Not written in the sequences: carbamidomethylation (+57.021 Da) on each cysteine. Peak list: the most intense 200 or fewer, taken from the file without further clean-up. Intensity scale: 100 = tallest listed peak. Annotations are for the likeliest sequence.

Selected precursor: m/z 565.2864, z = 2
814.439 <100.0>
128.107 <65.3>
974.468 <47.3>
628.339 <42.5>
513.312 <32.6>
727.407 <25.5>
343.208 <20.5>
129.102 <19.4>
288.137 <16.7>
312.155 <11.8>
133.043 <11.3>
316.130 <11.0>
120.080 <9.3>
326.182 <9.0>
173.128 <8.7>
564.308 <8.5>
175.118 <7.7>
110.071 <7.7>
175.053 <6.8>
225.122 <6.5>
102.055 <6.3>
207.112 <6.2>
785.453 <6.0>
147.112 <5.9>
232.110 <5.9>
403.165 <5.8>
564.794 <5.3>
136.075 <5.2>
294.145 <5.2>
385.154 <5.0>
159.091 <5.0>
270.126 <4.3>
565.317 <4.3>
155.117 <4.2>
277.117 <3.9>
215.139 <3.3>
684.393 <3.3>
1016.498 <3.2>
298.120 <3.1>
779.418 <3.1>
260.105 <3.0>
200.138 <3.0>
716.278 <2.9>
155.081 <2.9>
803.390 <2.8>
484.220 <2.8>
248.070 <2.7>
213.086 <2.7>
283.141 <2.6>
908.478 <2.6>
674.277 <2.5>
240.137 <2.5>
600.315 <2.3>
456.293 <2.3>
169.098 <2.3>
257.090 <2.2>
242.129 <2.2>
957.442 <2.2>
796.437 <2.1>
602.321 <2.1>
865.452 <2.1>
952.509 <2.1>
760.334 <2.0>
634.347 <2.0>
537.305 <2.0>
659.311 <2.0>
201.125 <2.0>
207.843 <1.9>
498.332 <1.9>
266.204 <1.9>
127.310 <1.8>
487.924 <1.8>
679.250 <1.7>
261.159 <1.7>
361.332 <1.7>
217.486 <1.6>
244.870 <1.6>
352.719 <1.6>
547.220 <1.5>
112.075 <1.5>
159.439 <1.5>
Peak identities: 128.11 is a1, 133.04 is imm. C(cam), 169.10 is internal PA, 175.12 is y1, 248.07 is internal CS, 288.14 is a2, 298.12 is b2-H2O, 316.13 is b2, 326.18 is y3-NH3, 343.21 is y3, 385.15 is b3-H2O, 403.17 is b3, 456.29 is y4, 484.22 is b4-H2O, 513.31 is y5, 628.34 is y6, 674.28 is b6, 727.41 is y7, 814.44 is y8, 957.44 is y9-NH3, 974.47 is y9
Interpretation: [Acetyl]-ICSVDGIPAR
Confidence in the match: 0.99
PTMs: acetylation on the N-terminus
Calculated monoisotopic mass: 1128.5597 Da
Mass error: -1.3 ppm
Matched intensity: 64%
Protein match: Ras-related protein R-Ras (RRAS, P10301)
Protein's organism: Homo sapiens
Measured neutral mass: 1128.558 Da
Order not shown by the fragments: P8-A9

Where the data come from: Sample source (organism): Homo sapiens. The digesting enzyme was trypsin. Fragmentation by HCD.